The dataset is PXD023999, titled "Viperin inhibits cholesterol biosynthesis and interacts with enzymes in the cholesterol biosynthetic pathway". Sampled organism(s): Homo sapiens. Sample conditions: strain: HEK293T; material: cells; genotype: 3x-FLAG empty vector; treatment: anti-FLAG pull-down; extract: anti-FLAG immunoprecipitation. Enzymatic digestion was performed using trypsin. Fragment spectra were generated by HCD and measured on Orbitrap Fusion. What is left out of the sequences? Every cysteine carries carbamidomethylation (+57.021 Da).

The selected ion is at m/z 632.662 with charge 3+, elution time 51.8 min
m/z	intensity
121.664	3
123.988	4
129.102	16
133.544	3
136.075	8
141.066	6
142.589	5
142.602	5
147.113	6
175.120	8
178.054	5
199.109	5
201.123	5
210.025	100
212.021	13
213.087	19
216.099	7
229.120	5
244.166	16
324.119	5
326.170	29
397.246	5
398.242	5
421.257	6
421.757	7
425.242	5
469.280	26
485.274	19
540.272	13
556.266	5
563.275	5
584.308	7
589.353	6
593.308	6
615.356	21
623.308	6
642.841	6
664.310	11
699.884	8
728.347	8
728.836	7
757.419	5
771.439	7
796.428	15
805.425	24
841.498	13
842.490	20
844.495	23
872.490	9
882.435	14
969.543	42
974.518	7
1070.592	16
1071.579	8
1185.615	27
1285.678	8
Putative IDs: {"ASQPDLVDTPTSSKPQPK": 0.99}
Molecular formula: C81H134N22O30
Calculated mass: 1894.9636 Da
Explained intensity: 42%
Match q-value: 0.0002
Neutral mass: 1894.964 Da
Order taken from the database: A1-Q3, P4-L6, S12-K14, P15-Q16
Assignments:
y(1)-H2O 129.102
b(2)-H2O 141.066
y(1) 147.113
y(2) 244.166
internal PDL 326.170
internal PDLV 425.242
y(4) 469.280
y(9)²⁺ 485.274
internal PDLVD 540.272
y(11)-H2O²⁺ 584.308
y(11)²⁺ 593.308
y(12)²⁺ 642.841
y(7) 771.439
y(15)-H2O²⁺ 796.428
y(15)²⁺ 805.425
y(8) 872.490
y(9) 969.543
y(10) 1070.592
y(11) 1185.615